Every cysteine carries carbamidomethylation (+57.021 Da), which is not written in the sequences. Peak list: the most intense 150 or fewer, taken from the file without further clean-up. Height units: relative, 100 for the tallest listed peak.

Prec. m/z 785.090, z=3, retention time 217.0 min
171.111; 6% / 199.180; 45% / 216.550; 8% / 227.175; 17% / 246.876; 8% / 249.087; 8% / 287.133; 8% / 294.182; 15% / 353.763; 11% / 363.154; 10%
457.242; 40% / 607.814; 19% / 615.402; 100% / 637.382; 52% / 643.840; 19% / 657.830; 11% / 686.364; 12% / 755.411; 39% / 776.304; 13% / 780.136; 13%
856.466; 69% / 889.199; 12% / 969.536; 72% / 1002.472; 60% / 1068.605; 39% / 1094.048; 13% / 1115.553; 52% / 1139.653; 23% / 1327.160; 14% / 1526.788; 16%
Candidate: IIGSDSINSDLVAVLTNALYFK, confident
PTMs: none
Formula: C107H173N25O34
Intensity explained: 52%
Protein: Serpin domain-containing protein (srp-7, A9Z1L1)
Protein's organism: Caenorhabditis elegans
Neutral mass: 2352.248 Da
Identified fragments:
mz,ion
969.536,y8
1002.472,b10
1115.553,b11
199.180,a2
457.242,y3
1068.605,y9
755.411,y6
1139.653,y10
227.175,b2
294.182,y2
686.364,b7
287.133,int. TNA
171.111,int. IG

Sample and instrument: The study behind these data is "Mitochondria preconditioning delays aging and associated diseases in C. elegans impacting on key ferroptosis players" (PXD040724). Sample origin: Caenorhabditis elegans. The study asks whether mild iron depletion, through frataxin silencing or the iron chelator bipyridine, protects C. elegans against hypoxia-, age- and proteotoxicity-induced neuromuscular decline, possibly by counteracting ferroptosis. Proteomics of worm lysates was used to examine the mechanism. The sample: material: whole worms; extract: tryptic digest of worm lysate. The protease here was trypsin. Instrument | Q Exactive.